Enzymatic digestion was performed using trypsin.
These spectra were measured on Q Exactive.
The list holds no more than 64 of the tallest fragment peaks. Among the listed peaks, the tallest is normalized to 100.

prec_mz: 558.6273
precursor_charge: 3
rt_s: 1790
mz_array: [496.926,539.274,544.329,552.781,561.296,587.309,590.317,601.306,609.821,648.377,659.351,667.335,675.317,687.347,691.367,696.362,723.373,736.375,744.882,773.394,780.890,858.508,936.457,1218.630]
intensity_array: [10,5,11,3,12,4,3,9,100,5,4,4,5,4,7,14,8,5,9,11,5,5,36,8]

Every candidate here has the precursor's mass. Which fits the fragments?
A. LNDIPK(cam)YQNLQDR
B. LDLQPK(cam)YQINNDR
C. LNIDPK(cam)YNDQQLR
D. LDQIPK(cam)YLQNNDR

Option C, LNIDPK(cam)YNDQQLR. Counting the matched b and y ions gives 6 for A, 2 for B, 9 for C and 3 for D.

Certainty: 0.90
Fragment assignments:
609.821 y9^2
936.457 y7
561.296 y8^2
544.329 y4
773.394 y6
601.306 y9-NH3^2
1218.630 y9
675.317 int. PK(cam)YND
780.890 y12^2
659.351 y5
667.335 y10^2
552.781 y8-NH3^2